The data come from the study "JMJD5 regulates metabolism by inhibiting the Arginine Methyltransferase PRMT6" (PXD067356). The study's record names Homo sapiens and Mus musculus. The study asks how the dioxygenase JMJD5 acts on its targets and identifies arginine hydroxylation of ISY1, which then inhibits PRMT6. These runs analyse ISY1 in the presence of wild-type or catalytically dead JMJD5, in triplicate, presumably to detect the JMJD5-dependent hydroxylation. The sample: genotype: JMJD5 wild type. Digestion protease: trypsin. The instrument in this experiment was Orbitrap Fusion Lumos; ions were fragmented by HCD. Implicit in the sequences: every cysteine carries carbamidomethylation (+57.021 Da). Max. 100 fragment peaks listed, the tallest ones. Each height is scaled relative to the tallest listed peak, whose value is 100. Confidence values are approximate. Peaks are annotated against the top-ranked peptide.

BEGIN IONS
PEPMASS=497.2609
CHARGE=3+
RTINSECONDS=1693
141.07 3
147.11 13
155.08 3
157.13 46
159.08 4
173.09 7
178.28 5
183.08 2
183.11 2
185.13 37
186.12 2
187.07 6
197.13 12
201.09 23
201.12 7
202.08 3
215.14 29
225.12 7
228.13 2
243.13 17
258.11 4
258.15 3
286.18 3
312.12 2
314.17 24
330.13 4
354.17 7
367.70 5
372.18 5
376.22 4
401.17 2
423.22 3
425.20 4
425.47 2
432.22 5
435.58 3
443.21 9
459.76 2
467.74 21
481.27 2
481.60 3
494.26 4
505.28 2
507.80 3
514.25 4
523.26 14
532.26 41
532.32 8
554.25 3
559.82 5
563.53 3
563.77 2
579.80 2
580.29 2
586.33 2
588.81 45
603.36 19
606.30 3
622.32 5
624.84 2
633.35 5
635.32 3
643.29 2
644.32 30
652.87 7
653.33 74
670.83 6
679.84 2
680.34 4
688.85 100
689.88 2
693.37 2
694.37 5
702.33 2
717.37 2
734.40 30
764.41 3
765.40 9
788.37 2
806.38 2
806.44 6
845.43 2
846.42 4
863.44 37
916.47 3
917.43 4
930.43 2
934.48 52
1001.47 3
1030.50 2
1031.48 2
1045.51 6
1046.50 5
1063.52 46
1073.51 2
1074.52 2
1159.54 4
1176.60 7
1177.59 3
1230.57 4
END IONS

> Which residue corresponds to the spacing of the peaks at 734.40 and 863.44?
The gap comes to 129.04. The residue that fits is glutamate (E), residue mass 129.04.

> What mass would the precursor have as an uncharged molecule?
In daltons, 1488.761, from (m/z − 1.00728) × 3.

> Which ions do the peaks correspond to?
  688.85 y12 2+
  653.33 y11 2+
  934.48 y8
  1063.52 y9
  157.13 a2
  588.81 y10 2+
  532.26 y9 2+
  863.44 y7
  185.13 b2
  734.40 y6
  644.32 y11-H2O 2+
  215.14 internal EI-CO
  314.17 b3
  201.09 internal AE
  467.74 y8 2+
  603.36 y5
  243.13 internal EI
  523.26 y9-H2O 2+
  147.11 y1
  443.21 internal AEIE
  532.32 y4
  1176.60 y10
  173.09 internal AE-CO
  354.17 internal EIE-H2O
  225.12 internal EI-H2O
  1045.51 y9-H2O
  1046.50 y9-NH3
  372.18 internal EIE
  432.22 y7 2+
  367.70 y6 2+
  376.22 y3
  330.13 internal EAE
  680.34 y12-NH3 2+
  846.42 y7-NH3
  916.47 y8-H2O
  423.22 y7-H2O 2+
  286.18 a3
  258.15 y2-NH3
  679.84 y12-H2O 2+
  717.37 y6-NH3
  845.43 y7-H2O
  586.33 y5-NH3
  312.12 internal EAE-H2O
  580.29 y10-NH3 2+
  183.08 internal AE-H2O
  579.80 y10-H2O 2+

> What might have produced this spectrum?
IAEIEAEMARTQK (99%)

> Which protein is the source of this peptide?
Developmentally-regulated GTP-binding protein 1 (DRG1, Q9Y295, Homo sapiens), residues 8 to 20 (not unique: other genes encoding it, 1).